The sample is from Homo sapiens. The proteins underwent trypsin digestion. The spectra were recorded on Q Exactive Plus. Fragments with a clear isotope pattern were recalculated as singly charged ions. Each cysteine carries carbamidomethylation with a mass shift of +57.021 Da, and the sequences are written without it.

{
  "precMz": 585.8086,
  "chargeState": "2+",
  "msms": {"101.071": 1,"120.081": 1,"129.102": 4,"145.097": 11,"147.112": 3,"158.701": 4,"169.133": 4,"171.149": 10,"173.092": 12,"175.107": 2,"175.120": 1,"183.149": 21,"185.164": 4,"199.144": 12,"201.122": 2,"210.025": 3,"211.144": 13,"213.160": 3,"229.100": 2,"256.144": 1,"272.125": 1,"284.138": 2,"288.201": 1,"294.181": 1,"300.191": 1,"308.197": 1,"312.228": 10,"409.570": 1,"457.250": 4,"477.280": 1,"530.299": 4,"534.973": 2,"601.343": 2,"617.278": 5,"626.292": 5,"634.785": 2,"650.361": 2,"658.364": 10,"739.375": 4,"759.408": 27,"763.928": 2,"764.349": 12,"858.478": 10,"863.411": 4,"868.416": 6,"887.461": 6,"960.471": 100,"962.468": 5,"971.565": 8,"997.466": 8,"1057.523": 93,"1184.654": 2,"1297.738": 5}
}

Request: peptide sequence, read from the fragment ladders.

In neutral form, the 2+ precursor at m/z 585.8086 has a mass of 1169.603 Da.

y ions read from the C-terminal end; the starting point is water plus a proton (19.018):
y1 175.120: +156.102 = R
y(n) 457.250: +282.130 = an open gap
y(n) 617.278: +160.028 = C(+57.02)
y(n) 764.349: +147.071 = F
y(n) 863.411: +99.062 = V
y(n) 960.471: +97.060 = P
y(n) 1057.523: +97.052 = P
Intact peptide (MH+) less the final y ion: 113.09 = L/I

Take a proton (1.007) as the start and read the b series from the N-terminus:
b2 211.144: +210.137 = perhaps L/I + P (order unknown)
b3 308.197: +97.053 = P

Together the steps give LPPVFC<282.130>R, with each open stretch written as its mass. Leu and Ile weigh the same, so both are written L.

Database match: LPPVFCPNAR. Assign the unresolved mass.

282.130: PNA, 282.133 by calculation
Peptide mass: 1169.602 Da (calculated).

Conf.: 99%
Peak annotations: 120.081 = F immonium, 175.120 = y1, 183.149 = a2, 211.144 = b2, 294.181 = internal-PPV, 308.197 = b3, 457.250 = y4, 617.278 = y5, 764.349 = y6, 863.411 = y7, 960.471 = y8, 1057.523 = y9